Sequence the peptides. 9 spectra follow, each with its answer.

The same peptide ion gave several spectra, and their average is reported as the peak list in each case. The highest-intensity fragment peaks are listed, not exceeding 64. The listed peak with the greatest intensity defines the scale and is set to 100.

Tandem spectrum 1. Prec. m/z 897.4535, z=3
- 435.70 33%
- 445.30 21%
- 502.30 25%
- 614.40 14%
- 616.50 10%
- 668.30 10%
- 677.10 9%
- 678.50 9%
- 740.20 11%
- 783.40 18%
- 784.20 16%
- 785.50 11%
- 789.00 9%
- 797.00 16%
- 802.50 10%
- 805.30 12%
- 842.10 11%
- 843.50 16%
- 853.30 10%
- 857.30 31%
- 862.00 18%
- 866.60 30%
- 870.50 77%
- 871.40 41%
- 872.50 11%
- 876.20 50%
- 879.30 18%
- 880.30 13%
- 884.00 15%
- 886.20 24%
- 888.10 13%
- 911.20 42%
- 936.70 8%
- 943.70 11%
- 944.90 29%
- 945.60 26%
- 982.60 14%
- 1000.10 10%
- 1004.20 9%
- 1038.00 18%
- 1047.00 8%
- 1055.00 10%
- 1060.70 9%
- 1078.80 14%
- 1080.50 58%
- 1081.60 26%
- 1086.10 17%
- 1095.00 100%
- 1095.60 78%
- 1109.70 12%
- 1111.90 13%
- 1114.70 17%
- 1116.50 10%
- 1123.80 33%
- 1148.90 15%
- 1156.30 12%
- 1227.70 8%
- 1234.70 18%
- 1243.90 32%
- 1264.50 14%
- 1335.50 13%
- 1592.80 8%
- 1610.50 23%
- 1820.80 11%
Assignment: Q(-17.03)SFGVNSVSDFLAQFPIPTNLPSNK (good, 90%)
Modified residues: cyclisation to pyroglutamate on Q1
Elemental formula: C123H184N30O38
Theoretical neutral mass: 2689.3388 Da
Cleavages seen: 8 of 24
Protein's organism: Schizosaccharomyces pombe
Annotation:
- 435.70 33% "y(8)++"
- 445.30 21% "y(4)+"
- 502.30 25% "b(5)+"
- 614.40 14% "y(11)++"
- 616.50 10% "none"
- 668.30 10% "b(13)++"
- 677.10 9% "none"
- 678.50 9% "y(12)++"
- 740.20 11% "none"
- 783.40 18% "none"
- 784.20 16% "none"
- 785.50 11% "none"
- 789.00 9% "none"
- 797.00 16% "b(15)-H2O++"
- 802.50 10% "b(8)+"
- 805.30 12% "none"
- 842.10 11% "none"
- 843.50 16% "none"
- 853.30 10% "none"
- 857.30 31% "none"
- 862.00 18% "none"
- 866.60 30% "none"
- 870.50 77% "y(8)+"
- 871.40 41% "y(8)+ 13C"
- 872.50 11% "none"
- 876.20 50% "none"
- 879.30 18% "none"
- 880.30 13% "none"
- 884.00 15% "none"
- 886.20 24% "none"
- 888.10 13% "none"
- 911.20 42% "b(17)++"
- 936.70 8% "none"
- 943.70 11% "none"
- 944.90 29% "y(17)++"
- 945.60 26% "none"
- 982.60 14% "none"
- 1000.10 10% "none"
- 1004.20 9% "none"
- 1038.00 18% "y(19)++"
- 1047.00 8% "none"
- 1055.00 10% "none"
- 1060.70 9% "none"
- 1078.80 14% "none"
- 1080.50 58% "y(10)+"
- 1081.60 26% "y(10)+ 13C"
- 1086.10 17% "y(20)-H2O++"
- 1095.00 100% "y(20)++"
- 1095.60 78% "none"
- 1109.70 12% "none"
- 1111.90 13% "none"
- 1114.70 17% "b(21)-H2O++"
- 1116.50 10% "none"
- 1123.80 33% "b(21)++"
- 1148.90 15% "none"
- 1156.30 12% "none"
- 1227.70 8% "y(11)+"
- 1234.70 18% "none"
- 1243.90 32% "none"
- 1264.50 14% "none"
- 1335.50 13% "b(13)+"
- 1592.80 8% "b(15)-H2O+"
- 1610.50 23% "none"
- 1820.80 11% "b(17)+"

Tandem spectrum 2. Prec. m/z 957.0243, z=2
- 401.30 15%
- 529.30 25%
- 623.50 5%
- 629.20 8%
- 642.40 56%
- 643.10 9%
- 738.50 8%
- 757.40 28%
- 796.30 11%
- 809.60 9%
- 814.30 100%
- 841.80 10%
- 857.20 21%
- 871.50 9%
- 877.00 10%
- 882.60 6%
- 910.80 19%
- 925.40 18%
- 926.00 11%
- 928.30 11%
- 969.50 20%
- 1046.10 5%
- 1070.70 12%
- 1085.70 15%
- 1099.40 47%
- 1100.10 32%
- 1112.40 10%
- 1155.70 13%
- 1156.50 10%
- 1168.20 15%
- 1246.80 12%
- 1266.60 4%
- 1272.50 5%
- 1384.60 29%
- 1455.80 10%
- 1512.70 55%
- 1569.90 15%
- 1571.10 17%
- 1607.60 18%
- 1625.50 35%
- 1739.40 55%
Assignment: MVLDGIELVEGDLQIIR (firm, 99%)
Modified residues: none
Elemental formula: C84H145N21O27S
Theoretical neutral mass: 1912.0339 Da
Cleavages seen: 11 of 16
Protein's organism: Schizosaccharomyces pombe
Annotation:
- 401.30 15% "y(3)+"
- 529.30 25% "y(4)+"
- 623.50 5% "none"
- 629.20 8% "b(6)+"
- 642.40 56% "y(5)+"
- 643.10 9% "y(11)++"
- 738.50 8% "none"
- 757.40 28% "y(6)+"
- 796.30 11% "y(7)-H2O+"
- 809.60 9% "none"
- 814.30 100% "y(7)+"
- 841.80 10% "y(15)++"
- 857.20 21% "none"
- 871.50 9% "b(8)+"
- 877.00 10% "none"
- 882.60 6% "y(16)-H2O++"
- 910.80 19% "none"
- 925.40 18% "y(8)-H2O+"
- 926.00 11% "none"
- 928.30 11% "none"
- 969.50 20% "none"
- 1046.10 5% "none"
- 1070.70 12% "none"
- 1085.70 15% "none"
- 1099.40 47% "b(10)+"
- 1100.10 32% "none"
- 1112.40 10% "none"
- 1155.70 13% "y(10)+"
- 1156.50 10% "none"
- 1168.20 15% "none"
- 1246.80 12% "none"
- 1266.60 4% "y(11)-H2O+"
- 1272.50 5% "none"
- 1384.60 29% "b(13)+"
- 1455.80 10% "none"
- 1512.70 55% "b(14)+"
- 1569.90 15% "y(14)+"
- 1571.10 17% "y(14)+ 13C"
- 1607.60 18% "b(15)-H2O+"
- 1625.50 35% "b(15)+"
- 1739.40 55% "none"

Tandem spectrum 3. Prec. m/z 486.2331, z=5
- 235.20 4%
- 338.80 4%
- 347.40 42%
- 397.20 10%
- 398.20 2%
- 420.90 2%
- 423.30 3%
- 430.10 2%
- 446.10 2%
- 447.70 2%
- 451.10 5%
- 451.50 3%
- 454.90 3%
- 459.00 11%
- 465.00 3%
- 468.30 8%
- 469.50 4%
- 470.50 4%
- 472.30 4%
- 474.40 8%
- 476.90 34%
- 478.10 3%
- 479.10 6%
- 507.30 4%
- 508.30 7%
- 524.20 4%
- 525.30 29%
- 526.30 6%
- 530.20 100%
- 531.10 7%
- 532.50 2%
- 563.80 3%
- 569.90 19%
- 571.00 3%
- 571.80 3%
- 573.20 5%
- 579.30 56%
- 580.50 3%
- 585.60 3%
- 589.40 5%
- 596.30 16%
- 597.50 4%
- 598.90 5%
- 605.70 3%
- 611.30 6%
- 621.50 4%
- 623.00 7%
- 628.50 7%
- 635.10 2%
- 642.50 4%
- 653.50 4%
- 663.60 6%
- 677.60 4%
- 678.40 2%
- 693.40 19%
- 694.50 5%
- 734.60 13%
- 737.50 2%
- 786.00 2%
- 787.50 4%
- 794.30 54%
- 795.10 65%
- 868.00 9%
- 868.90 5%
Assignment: NHEILHSHVEEFDFPAQYSK (good, 90%)
Modified residues: none
Elemental formula: C110H155N29O34
Theoretical neutral mass: 2426.1291 Da
Cleavages seen: 5 of 19
Protein's organism: Schizosaccharomyces pombe
Annotation:
- 235.20 4% "none"
- 338.80 4% "none"
- 347.40 42% "y(6)++"
- 397.20 10% "y(3)+"
- 398.20 2% "y(3)+ 13C"
- 420.90 2% "none"
- 423.30 3% "none"
- 430.10 2% "none"
- 446.10 2% "none"
- 447.70 2% "none"
- 451.10 5% "none"
- 451.50 3% "none"
- 454.90 3% "none"
- 459.00 11% "none"
- 465.00 3% "none"
- 468.30 8% "none"
- 469.50 4% "none"
- 470.50 4% "none"
- 472.30 4% "none"
- 474.40 8% "none"
- 476.90 34% "none"
- 478.10 3% "none"
- 479.10 6% "none"
- 507.30 4% "none"
- 508.30 7% "none"
- 524.20 4% "none"
- 525.30 29% "y(4)+"
- 526.30 6% "y(4)+ 13C"
- 530.20 100% "b(13)+++"
- 531.10 7% "none"
- 532.50 2% "none"
- 563.80 3% "none"
- 569.90 19% "none"
- 571.00 3% "none"
- 571.80 3% "none"
- 573.20 5% "none"
- 579.30 56% "none"
- 580.50 3% "none"
- 585.60 3% "none"
- 589.40 5% "none"
- 596.30 16% "y(5)+"
- 597.50 4% "none"
- 598.90 5% "none"
- 605.70 3% "none"
- 611.30 6% "none"
- 621.50 4% "none"
- 623.00 7% "none"
- 628.50 7% "none"
- 635.10 2% "none"
- 642.50 4% "none"
- 653.50 4% "none"
- 663.60 6% "none"
- 677.60 4% "none"
- 678.40 2% "none"
- 693.40 19% "y(6)+"
- 694.50 5% "y(6)+ 13C"
- 734.60 13% "none"
- 737.50 2% "none"
- 786.00 2% "none"
- 787.50 4% "none"
- 794.30 54% "b(13)++"
- 795.10 65% "none"
- 868.00 9% "b(14)++"
- 868.90 5% "none"

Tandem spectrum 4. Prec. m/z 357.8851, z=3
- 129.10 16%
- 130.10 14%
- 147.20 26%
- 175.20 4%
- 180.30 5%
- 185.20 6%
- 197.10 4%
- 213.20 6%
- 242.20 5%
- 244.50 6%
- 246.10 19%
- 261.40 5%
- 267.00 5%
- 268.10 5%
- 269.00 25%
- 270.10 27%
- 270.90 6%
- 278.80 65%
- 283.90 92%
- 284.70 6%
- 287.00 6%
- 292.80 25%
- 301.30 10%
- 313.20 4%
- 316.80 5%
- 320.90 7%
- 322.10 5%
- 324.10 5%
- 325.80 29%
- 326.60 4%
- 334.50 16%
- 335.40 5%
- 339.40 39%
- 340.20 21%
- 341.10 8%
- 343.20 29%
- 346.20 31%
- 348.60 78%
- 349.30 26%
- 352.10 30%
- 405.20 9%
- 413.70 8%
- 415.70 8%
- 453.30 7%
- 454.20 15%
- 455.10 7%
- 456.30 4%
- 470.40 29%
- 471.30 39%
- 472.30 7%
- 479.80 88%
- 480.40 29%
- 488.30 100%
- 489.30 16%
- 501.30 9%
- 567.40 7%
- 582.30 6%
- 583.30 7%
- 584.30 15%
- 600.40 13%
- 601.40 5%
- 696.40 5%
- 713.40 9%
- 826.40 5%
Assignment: IKDNLEIVK (firm, 99%)
Modified residues: none
Elemental formula: C48H86N12O15
Theoretical neutral mass: 1070.6336 Da
Cleavages seen: 7 of 8
Protein's organism: Schizosaccharomyces pombe
Annotation:
- 129.10 16% "y(1)-H2O+"
- 130.10 14% "none"
- 147.20 26% "y(1)+"
- 175.20 4% "none"
- 180.30 5% "none"
- 185.20 6% "none"
- 197.10 4% "none"
- 213.20 6% "none"
- 242.20 5% "b(2)+"
- 244.50 6% "none"
- 246.10 19% "y(2)+"
- 261.40 5% "none"
- 267.00 5% "none"
- 268.10 5% "none"
- 269.00 25% "none"
- 270.10 27% "none"
- 270.90 6% "none"
- 278.80 65% "none"
- 283.90 92% "b(5)-H2O++"
- 284.70 6% "none"
- 287.00 6% "none"
- 292.80 25% "none"
- 301.30 10% "y(5)++"
- 313.20 4% "none"
- 316.80 5% "none"
- 320.90 7% "none"
- 322.10 5% "none"
- 324.10 5% "none"
- 325.80 29% "none"
- 326.60 4% "none"
- 334.50 16% "none"
- 335.40 5% "none"
- 339.40 39% "none"
- 340.20 21% "none"
- 341.10 8% "none"
- 343.20 29% "none"
- 346.20 31% "none"
- 348.60 78% "none"
- 349.30 26% "none"
- 352.10 30% "precursor-H2O+++"
- 405.20 9% "none"
- 413.70 8% "b(7)++"
- 415.70 8% "y(7)++"
- 453.30 7% "none"
- 454.20 15% "b(8)-H2O++ or b(4)-NH3+"
- 455.10 7% "none"
- 456.30 4% "none"
- 470.40 29% "none"
- 471.30 39% "b(4)+"
- 472.30 7% "b(4)+ 13C"
- 479.80 88% "y(8)++"
- 480.40 29% "none"
- 488.30 100% "y(4)+"
- 489.30 16% "y(4)+ 13C"
- 501.30 9% "none"
- 567.40 7% "none"
- 582.30 6% "none"
- 583.30 7% "none"
- 584.30 15% "b(5)+"
- 600.40 13% "none"
- 601.40 5% "none"
- 696.40 5% "none"
- 713.40 9% "b(6)+"
- 826.40 5% "b(7)+"

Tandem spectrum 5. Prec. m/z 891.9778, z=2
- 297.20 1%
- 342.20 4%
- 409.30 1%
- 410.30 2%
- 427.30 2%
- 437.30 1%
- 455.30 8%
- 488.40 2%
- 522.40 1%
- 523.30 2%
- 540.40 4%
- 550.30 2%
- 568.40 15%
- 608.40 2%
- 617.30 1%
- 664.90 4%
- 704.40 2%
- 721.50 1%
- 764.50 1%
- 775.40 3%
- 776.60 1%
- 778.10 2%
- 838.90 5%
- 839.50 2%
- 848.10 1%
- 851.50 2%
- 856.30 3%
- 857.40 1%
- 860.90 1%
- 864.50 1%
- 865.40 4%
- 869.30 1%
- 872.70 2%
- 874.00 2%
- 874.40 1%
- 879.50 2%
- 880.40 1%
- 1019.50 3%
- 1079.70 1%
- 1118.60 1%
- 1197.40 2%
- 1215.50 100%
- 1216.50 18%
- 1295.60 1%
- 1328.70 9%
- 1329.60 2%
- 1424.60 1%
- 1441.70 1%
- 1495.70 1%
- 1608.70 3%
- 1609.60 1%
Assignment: LDILLPVEDASEEAIR (firm, 99%)
Modified residues: none
Elemental formula: C78H131N19O28
Theoretical neutral mass: 1781.9411 Da
Cleavages seen: 7 of 15
Protein's organism: Schizosaccharomyces pombe
Annotation:
- 297.20 1% "none"
- 342.20 4% "none"
- 409.30 1% "none"
- 410.30 2% "none"
- 427.30 2% "none"
- 437.30 1% "none"
- 455.30 8% "b(4)+"
- 488.40 2% "none"
- 522.40 1% "none"
- 523.30 2% "none"
- 540.40 4% "a(5)+"
- 550.30 2% "none"
- 568.40 15% "b(5)+"
- 608.40 2% "none"
- 617.30 1% "y(5)+"
- 664.90 4% "y(12)++"
- 704.40 2% "y(6)+"
- 721.50 1% "none"
- 764.50 1% "none"
- 775.40 3% "y(7)+"
- 776.60 1% "y(7)+ 13C"
- 778.10 2% "none"
- 838.90 5% "none"
- 839.50 2% "none"
- 848.10 1% "none"
- 851.50 2% "none"
- 856.30 3% "none"
- 857.40 1% "none"
- 860.90 1% "none"
- 864.50 1% "none"
- 865.40 4% "none"
- 869.30 1% "none"
- 872.70 2% "none"
- 874.00 2% "none"
- 874.40 1% "none"
- 879.50 2% "none"
- 880.40 1% "none"
- 1019.50 3% "y(9)+"
- 1079.70 1% "none"
- 1118.60 1% "none"
- 1197.40 2% "none"
- 1215.50 100% "y(11)+"
- 1216.50 18% "y(11)+ 13C"
- 1295.60 1% "none"
- 1328.70 9% "y(12)+"
- 1329.60 2% "y(12)+ 13C"
- 1424.60 1% "none"
- 1441.70 1% "none"
- 1495.70 1% "none"
- 1608.70 3% "b(15)+"
- 1609.60 1% "b(15)+ 13C"

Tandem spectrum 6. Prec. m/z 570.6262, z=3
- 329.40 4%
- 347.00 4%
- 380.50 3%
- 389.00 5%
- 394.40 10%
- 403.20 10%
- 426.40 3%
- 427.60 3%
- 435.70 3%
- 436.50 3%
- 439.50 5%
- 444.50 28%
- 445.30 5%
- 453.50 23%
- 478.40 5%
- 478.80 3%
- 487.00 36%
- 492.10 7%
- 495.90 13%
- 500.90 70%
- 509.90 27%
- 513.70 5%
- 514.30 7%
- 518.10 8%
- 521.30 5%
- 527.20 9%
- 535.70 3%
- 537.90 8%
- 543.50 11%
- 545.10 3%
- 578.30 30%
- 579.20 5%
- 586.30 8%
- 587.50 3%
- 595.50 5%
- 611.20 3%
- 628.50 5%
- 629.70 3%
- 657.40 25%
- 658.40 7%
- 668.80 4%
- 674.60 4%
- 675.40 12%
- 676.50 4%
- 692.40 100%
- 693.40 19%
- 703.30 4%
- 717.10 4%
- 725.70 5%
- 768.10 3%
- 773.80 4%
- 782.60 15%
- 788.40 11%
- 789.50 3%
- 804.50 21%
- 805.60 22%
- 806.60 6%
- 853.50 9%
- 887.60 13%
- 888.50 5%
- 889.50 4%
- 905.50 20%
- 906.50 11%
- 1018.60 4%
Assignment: NSREVAFTINGM(+15.99)NLK (firm, 99%)
Modified residues: oxidation on M12
Elemental formula: C72H120N22O24S
Theoretical neutral mass: 1708.8567 Da
Cleavages seen: 8 of 14
Protein's organism: Schizosaccharomyces pombe
Annotation:
- 329.40 4% "none"
- 347.00 4% "none"
- 380.50 3% "none"
- 389.00 5% "none"
- 394.40 10% "none"
- 403.20 10% "y(7)++ or b(7)++"
- 426.40 3% "none"
- 427.60 3% "none"
- 435.70 3% "none"
- 436.50 3% "none"
- 439.50 5% "none"
- 444.50 28% "b(8)-H2O++"
- 445.30 5% "none"
- 453.50 23% "b(8)++"
- 478.40 5% "none"
- 478.80 3% "none"
- 487.00 36% "none"
- 492.10 7% "none"
- 495.90 13% "none"
- 500.90 70% "b(9)-H2O++"
- 509.90 27% "b(9)++"
- 513.70 5% "none"
- 514.30 7% "none"
- 518.10 8% "none"
- 521.30 5% "y(4)+"
- 527.20 9% "none"
- 535.70 3% "none"
- 537.90 8% "none"
- 543.50 11% "none"
- 545.10 3% "none"
- 578.30 30% "y(5)+"
- 579.20 5% "y(5)+ 13C"
- 586.30 8% "b(5)+"
- 587.50 3% "none"
- 595.50 5% "b(11)++"
- 611.20 3% "none"
- 628.50 5% "none"
- 629.70 3% "none"
- 657.40 25% "b(6)+"
- 658.40 7% "b(6)+ 13C"
- 668.80 4% "none"
- 674.60 4% "none"
- 675.40 12% "y(6)-NH3+"
- 676.50 4% "y(6)-NH3+ 13C"
- 692.40 100% "y(6)+"
- 693.40 19% "y(6)+ 13C"
- 703.30 4% "none"
- 717.10 4% "none"
- 725.70 5% "none"
- 768.10 3% "none"
- 773.80 4% "none"
- 782.60 15% "b(14)++"
- 788.40 11% "y(7)-NH3+"
- 789.50 3% "none"
- 804.50 21% "b(7)+"
- 805.60 22% "y(7)+"
- 806.60 6% "y(7)+ 13C"
- 853.50 9% "none"
- 887.60 13% "none"
- 888.50 5% "none"
- 889.50 4% "none"
- 905.50 20% "b(8)+"
- 906.50 11% "none"
- 1018.60 4% "b(9)+"

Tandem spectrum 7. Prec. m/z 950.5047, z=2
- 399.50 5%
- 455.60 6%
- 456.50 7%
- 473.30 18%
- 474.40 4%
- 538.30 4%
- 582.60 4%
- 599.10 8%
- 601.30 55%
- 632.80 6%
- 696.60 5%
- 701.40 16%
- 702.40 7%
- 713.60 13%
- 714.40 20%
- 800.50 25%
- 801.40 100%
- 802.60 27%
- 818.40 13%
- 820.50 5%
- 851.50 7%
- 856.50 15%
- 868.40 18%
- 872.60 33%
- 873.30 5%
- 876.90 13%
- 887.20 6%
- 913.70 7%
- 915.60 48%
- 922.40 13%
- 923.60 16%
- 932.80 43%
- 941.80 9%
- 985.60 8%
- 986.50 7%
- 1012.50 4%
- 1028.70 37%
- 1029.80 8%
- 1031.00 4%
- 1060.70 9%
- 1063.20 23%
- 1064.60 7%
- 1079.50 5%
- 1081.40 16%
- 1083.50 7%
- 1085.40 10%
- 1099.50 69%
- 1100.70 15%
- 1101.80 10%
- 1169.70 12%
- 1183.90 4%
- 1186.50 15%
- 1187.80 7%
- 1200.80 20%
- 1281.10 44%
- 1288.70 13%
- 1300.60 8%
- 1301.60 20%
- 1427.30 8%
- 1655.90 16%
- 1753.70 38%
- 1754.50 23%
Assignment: Q(-17.03)SLSSLNSDIASLQQVVK (firm, 99%)
Modified residues: cyclisation to pyroglutamate on Q1
Elemental formula: C81H138N22O30
Theoretical neutral mass: 1898.9949 Da
Cleavages seen: 11 of 17
Protein's organism: Schizosaccharomyces pombe
Annotation:
- 399.50 5% "none"
- 455.60 6% "none"
- 456.50 7% "none"
- 473.30 18% "y(4)+"
- 474.40 4% "y(4)+ 13C"
- 538.30 4% "none"
- 582.60 4% "none"
- 599.10 8% "b(6)+"
- 601.30 55% "y(5)+"
- 632.80 6% "none"
- 696.60 5% "none"
- 701.40 16% "none"
- 702.40 7% "none"
- 713.60 13% "b(7)+"
- 714.40 20% "y(6)+"
- 800.50 25% "b(8)+"
- 801.40 100% "y(7)+"
- 802.60 27% "y(7)+ 13C"
- 818.40 13% "none"
- 820.50 5% "none"
- 851.50 7% "y(16)++"
- 856.50 15% "none"
- 868.40 18% "none"
- 872.60 33% "y(8)+"
- 873.30 5% "none"
- 876.90 13% "none"
- 887.20 6% "none"
- 913.70 7% "none"
- 915.60 48% "b(9)+"
- 922.40 13% "none"
- 923.60 16% "none"
- 932.80 43% "none"
- 941.80 9% "precursor-H2O++"
- 985.60 8% "y(9)+"
- 986.50 7% "none"
- 1012.50 4% "none"
- 1028.70 37% "b(10)+"
- 1029.80 8% "b(10)+ 13C"
- 1031.00 4% "none"
- 1060.70 9% "none"
- 1063.20 23% "none"
- 1064.60 7% "none"
- 1079.50 5% "none"
- 1081.40 16% "b(11)-H2O+"
- 1083.50 7% "y(10)-NH3+"
- 1085.40 10% "none"
- 1099.50 69% "b(11)+"
- 1100.70 15% "none"
- 1101.80 10% "none"
- 1169.70 12% "y(11)-H2O+ or b(12)-NH3+"
- 1183.90 4% "none"
- 1186.50 15% "b(12)+"
- 1187.80 7% "y(11)+"
- 1200.80 20% "none"
- 1281.10 44% "none"
- 1288.70 13% "none"
- 1300.60 8% "none"
- 1301.60 20% "y(12)+"
- 1427.30 8% "none"
- 1655.90 16% "none"
- 1753.70 38% "b(17)+"
- 1754.50 23% "b(17)+ 13C"

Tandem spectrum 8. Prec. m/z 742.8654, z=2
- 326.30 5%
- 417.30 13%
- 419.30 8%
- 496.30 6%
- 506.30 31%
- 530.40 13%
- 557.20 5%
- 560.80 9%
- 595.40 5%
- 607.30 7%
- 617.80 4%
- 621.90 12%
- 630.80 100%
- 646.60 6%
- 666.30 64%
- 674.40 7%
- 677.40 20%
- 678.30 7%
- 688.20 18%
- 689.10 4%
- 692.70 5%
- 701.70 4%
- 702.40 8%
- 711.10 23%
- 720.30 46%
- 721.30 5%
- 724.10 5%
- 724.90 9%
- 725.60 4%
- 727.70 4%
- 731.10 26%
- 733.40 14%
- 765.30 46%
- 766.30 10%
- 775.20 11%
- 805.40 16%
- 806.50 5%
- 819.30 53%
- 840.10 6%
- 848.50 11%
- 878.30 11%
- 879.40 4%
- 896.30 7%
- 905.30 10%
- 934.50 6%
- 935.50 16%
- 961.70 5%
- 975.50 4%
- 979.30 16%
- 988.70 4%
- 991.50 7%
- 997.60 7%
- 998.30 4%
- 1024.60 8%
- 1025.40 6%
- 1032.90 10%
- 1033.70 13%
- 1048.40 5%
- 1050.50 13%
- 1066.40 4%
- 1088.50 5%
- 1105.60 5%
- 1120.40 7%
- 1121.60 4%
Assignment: Q(-17.03)IPIDGIVC(+57.02)SPM(+15.99)R (firm, 99%)
Modified residues: cyclisation to pyroglutamate on Q1, carbamidomethylation on C9 and oxidation on M12
Elemental formula: C63H105N17O20S2
Theoretical neutral mass: 1483.7163 Da
Cleavages seen: 8 of 12
Protein's organism: Schizosaccharomyces pombe
Annotation:
- 326.30 5% "none"
- 417.30 13% "b(4)-H2O+"
- 419.30 8% "y(3)+"
- 496.30 6% "none"
- 506.30 31% "y(4)+"
- 530.40 13% "none"
- 557.20 5% "none"
- 560.80 9% "none"
- 595.40 5% "none"
- 607.30 7% "b(6)+"
- 617.80 4% "none"
- 621.90 12% "y(11)-H2O++"
- 630.80 100% "y(11)++"
- 646.60 6% "none"
- 666.30 64% "y(5)+"
- 674.40 7% "none"
- 677.40 20% "none"
- 678.30 7% "none"
- 688.20 18% "none"
- 689.10 4% "none"
- 692.70 5% "none"
- 701.70 4% "none"
- 702.40 8% "b(7)-H2O+"
- 711.10 23% "none"
- 720.30 46% "b(7)+"
- 721.30 5% "b(7)+ 13C"
- 724.10 5% "none"
- 724.90 9% "none"
- 725.60 4% "none"
- 727.70 4% "none"
- 731.10 26% "none"
- 733.40 14% "none"
- 765.30 46% "y(6)+"
- 766.30 10% "y(6)+ 13C"
- 775.20 11% "none"
- 805.40 16% "none"
- 806.50 5% "none"
- 819.30 53% "b(8)+"
- 840.10 6% "none"
- 848.50 11% "none"
- 878.30 11% "y(7)+"
- 879.40 4% "y(7)+ 13C"
- 896.30 7% "none"
- 905.30 10% "none"
- 934.50 6% "none"
- 935.50 16% "y(8)+"
- 961.70 5% "none"
- 975.50 4% "none"
- 979.30 16% "b(9)+"
- 988.70 4% "none"
- 991.50 7% "none"
- 997.60 7% "none"
- 998.30 4% "none"
- 1024.60 8% "none"
- 1025.40 6% "none"
- 1032.90 10% "none"
- 1033.70 13% "none"
- 1048.40 5% "b(10)-H2O+"
- 1050.50 13% "y(9)+"
- 1066.40 4% "b(10)+"
- 1088.50 5% "none"
- 1105.60 5% "none"
- 1120.40 7% "none"
- 1121.60 4% "none"

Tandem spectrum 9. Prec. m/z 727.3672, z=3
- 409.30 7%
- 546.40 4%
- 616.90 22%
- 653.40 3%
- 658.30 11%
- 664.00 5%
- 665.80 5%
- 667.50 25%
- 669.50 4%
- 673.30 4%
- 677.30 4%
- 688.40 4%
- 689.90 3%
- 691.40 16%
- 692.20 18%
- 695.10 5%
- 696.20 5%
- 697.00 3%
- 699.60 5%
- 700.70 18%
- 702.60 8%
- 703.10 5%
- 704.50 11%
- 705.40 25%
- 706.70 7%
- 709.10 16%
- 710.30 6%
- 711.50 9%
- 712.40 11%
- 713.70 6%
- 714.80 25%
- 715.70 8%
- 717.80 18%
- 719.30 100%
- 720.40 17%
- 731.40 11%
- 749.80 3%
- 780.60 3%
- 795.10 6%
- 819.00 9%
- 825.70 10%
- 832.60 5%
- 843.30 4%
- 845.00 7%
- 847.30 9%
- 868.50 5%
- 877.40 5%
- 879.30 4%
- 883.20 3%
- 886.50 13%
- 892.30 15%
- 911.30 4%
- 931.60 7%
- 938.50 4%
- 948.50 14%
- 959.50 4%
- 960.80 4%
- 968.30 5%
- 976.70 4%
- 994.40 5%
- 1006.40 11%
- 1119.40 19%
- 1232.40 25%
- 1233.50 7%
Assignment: LQDLDEEYLITQPNVYAR (good, 90%)
Modified residues: none
Elemental formula: C97H150N24O33
Theoretical neutral mass: 2179.0797 Da
Cleavages seen: 7 of 17
Protein's organism: Schizosaccharomyces pombe
Annotation:
- 409.30 7% "y(3)+"
- 546.40 4% "none"
- 616.90 22% "b(10)++"
- 653.40 3% "none"
- 658.30 11% "b(11)-H2O++"
- 664.00 5% "none"
- 665.80 5% "none"
- 667.50 25% "b(11)++"
- 669.50 4% "y(11)++"
- 673.30 4% "none"
- 677.30 4% "none"
- 688.40 4% "none"
- 689.90 3% "none"
- 691.40 16% "none"
- 692.20 18% "none"
- 695.10 5% "none"
- 696.20 5% "b(6)-H2O+"
- 697.00 3% "none"
- 699.60 5% "none"
- 700.70 18% "none"
- 702.60 8% "none"
- 703.10 5% "none"
- 704.50 11% "none"
- 705.40 25% "none"
- 706.70 7% "none"
- 709.10 16% "none"
- 710.30 6% "none"
- 711.50 9% "none"
- 712.40 11% "none"
- 713.70 6% "none"
- 714.80 25% "none"
- 715.70 8% "none"
- 717.80 18% "none"
- 719.30 100% "y(6)+"
- 720.40 17% "y(6)+ 13C"
- 731.40 11% "b(12)++"
- 749.80 3% "none"
- 780.60 3% "none"
- 795.10 6% "none"
- 819.00 9% "none"
- 825.70 10% "none"
- 832.60 5% "none"
- 843.30 4% "b(7)+"
- 845.00 7% "none"
- 847.30 9% "y(7)+"
- 868.50 5% "none"
- 877.40 5% "none"
- 879.30 4% "none"
- 883.20 3% "none"
- 886.50 13% "b(15)++"
- 892.30 15% "none"
- 911.30 4% "none"
- 931.60 7% "none"
- 938.50 4% "none"
- 948.50 14% "y(8)+"
- 959.50 4% "none"
- 960.80 4% "none"
- 968.30 5% "none"
- 976.70 4% "none"
- 994.40 5% "none"
- 1006.40 11% "b(8)+"
- 1119.40 19% "b(9)+"
- 1232.40 25% "b(10)+"
- 1233.50 7% "b(10)+ 13C"

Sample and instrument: Taxon: Schizosaccharomyces pombe. Fragment ions were generated by CID. MS2 resolution: low (0.5 m/z tolerance).